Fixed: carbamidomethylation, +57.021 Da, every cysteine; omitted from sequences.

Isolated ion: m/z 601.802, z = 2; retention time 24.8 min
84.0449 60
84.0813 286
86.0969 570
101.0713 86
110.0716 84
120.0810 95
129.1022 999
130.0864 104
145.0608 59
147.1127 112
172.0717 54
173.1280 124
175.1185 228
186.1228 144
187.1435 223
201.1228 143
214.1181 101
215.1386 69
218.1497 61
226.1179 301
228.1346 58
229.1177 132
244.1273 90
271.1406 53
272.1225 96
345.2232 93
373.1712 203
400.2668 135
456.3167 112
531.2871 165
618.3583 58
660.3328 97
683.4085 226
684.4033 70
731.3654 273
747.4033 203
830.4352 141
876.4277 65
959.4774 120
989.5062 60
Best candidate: [+43.0058]-TVEVAEGEAVR 99%
Modified residues: carbamylation on the N-terminus; Matched intensity: 29%; Bonds covered: 8 of 10; Taxon: Homo sapiens; Precursor neutral mass: 1201.589 Da
Matched peaks: 84.0449 -> immonium E-H2O | 145.0608 -> b1 | 175.1185 -> y1 | 226.1179 -> b2-H2O | 244.1273 -> b2 | 345.2232 -> y3 | 373.1712 -> b3 | 531.2871 -> y5 | 660.3328 -> y6 | 731.3654 -> y7 | 830.4352 -> y8 | 959.4774 -> y9

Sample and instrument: Sample species: Homo sapiens. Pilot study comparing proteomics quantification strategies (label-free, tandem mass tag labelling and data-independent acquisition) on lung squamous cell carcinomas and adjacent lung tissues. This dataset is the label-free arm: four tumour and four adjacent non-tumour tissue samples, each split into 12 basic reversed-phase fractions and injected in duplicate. Sample conditions: material: lung tissue; clinical group: lung squamous cell carcinoma tumor; method: label-free LC-MS/MS, Q Exactive, basic reversed-phase fractionation; fraction: bRPLC fraction 09. The sample was digested using trypsin. Fragmentation | HCD.